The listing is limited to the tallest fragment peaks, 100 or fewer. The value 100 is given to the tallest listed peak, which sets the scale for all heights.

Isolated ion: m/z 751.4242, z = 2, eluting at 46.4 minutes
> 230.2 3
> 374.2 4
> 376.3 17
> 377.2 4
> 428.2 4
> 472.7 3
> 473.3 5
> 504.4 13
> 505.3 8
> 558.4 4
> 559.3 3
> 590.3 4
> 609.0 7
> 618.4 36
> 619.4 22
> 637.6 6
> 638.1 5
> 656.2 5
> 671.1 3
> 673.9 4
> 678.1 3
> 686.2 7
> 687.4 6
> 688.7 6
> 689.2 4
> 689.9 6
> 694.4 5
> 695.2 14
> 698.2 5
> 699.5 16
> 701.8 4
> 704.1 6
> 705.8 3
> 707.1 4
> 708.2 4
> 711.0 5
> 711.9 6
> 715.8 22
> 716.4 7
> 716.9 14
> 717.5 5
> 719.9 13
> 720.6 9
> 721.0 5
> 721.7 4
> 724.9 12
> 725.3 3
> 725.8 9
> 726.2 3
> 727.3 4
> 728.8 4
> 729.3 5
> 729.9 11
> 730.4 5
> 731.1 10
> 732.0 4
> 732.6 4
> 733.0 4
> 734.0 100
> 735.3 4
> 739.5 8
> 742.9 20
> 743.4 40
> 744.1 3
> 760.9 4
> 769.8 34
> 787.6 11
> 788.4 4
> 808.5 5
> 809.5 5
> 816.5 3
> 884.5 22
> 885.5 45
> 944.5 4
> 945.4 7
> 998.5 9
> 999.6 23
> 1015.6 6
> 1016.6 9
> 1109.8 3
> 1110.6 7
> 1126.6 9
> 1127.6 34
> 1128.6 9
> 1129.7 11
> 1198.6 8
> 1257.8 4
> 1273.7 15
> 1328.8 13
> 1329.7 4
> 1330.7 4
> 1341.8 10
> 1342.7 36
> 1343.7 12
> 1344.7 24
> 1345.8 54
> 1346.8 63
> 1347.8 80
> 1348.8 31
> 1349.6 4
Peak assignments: 374.2 (y4) | 558.4 (y6) | 787.6 (y9) | 884.5 (y10) | 998.5 (y11) | 1126.6 (y12) | 376.3 (b1) | 504.4 (b2) | 618.4 (b3) | 816.5 (b5) | 944.5 (b7) | 1015.6 (b8) | 1110.6 (b9-H2O) | 590.3 (a3) | 743.4 (prec-NH3^2) | 377.2 (b1 iso1)
Proposed sequence: (tmtpro)-AQNPTGAAIGAAR
Estimated confidence: 0.99
Other contenders: none
Molecular formula: C57[13C]7H109N19[15N]2O20 | Theoretical neutral mass: 1500.8333 Da | Explained intensity: 16% | Bond coverage: 8 of 12 | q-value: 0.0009 | Protein's organism: Streptomyces formicae | Order not fixed by the main ion series: G6-A7, G10-R13

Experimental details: Organism of origin: Streptomyces formicae. Sample conditions: material: whole-cell biomass; medium: SFM agar; time: 5 days growth. The proteins had been digested by trypsin. Spectra were recorded on Orbitrap Eclipse using CID fragmentation. The fragment scans are low resolution (about ±0.5 m/z).